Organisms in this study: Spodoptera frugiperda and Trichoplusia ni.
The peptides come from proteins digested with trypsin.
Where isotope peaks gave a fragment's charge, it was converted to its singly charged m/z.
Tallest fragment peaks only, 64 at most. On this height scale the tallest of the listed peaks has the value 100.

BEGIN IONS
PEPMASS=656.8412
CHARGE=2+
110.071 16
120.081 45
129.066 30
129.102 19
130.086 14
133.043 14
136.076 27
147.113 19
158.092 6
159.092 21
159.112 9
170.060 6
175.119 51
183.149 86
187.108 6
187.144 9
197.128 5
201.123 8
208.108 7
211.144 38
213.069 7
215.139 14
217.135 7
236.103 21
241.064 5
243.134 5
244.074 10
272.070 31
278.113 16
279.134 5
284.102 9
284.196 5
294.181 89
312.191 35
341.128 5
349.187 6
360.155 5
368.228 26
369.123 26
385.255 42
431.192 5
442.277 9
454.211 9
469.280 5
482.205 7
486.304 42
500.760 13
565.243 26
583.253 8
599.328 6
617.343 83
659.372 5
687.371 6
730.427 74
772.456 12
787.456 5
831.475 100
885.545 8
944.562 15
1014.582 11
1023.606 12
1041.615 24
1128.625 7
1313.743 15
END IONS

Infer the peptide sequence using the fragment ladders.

Precursor: m/z 656.8412; charge: 2+; neutral mass: 1311.668 Da.

Reading from the C-terminal end, the y series starts at water plus a proton (19.018):
y1 175.119: +156.101 = R
y3 385.255: +210.136 = perhaps L/I + P (order unknown)
y4 486.304: +101.049 = T
y5 617.343: +131.039 = M
y6 730.427: +113.084 = L/I
y7 831.475: +101.048 = T
y8 944.562: +113.087 = L/I
y9 1041.615: +97.053 = P
Beyond the last y ion, up to the whole peptide (MH+): 271.06 = a gap (residues unknown)

b fragments, read from the N-terminus, starting with one proton (1.007):
b 272.070: +271.063 = a gap (residues unknown)
b 369.123: +97.053 = P
b 482.205: +113.082 = L/I
b 583.253: +101.048 = T

Putting the steps together: [gap 271.063]PLTLMT[gap 210.136]R. This is not a full sequence. Mass does not tell L from I, so L stands for either.

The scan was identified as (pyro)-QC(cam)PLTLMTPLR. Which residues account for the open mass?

271.063 Da is (pyro)-QC(cam), whose residues add up to 271.063.
210.136 Da is PL, whose residues add up to 210.137.
Peptide mass: 1311.668 Da (calculated).

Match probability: 0.99
What each peak is: [(831.48, "y7+"), (294.18, "int PLT-H2O"), (183.15, "int PL-CO"), (617.34, "y5+"), (730.43, "y6+"), (175.12, "y1+"), (486.30, "y4+"), (385.26, "y3+"), (211.14, "int PL"), (312.19, "int PLT"), (272.07, "b2+"), (565.24, "b5-H2O+"), (368.23, "y3-NH3+"), (369.12, "b3+"), (1041.62, "y9+"), (944.56, "y8+"), (215.14, "int LT"), (133.04, "C(cam) immonium"), (1023.61, "y9-H2O+"), (244.07, "a2+"), (454.21, "a4+"), (187.14, "int LT-CO"), (583.25, "b5+"), (482.21, "b4+"), (158.09, "y1-NH3+"), (599.33, "y5-H2O+"), (197.13, "int LT-H2O"), (469.28, "y4-NH3+"), (341.13, "a3+")]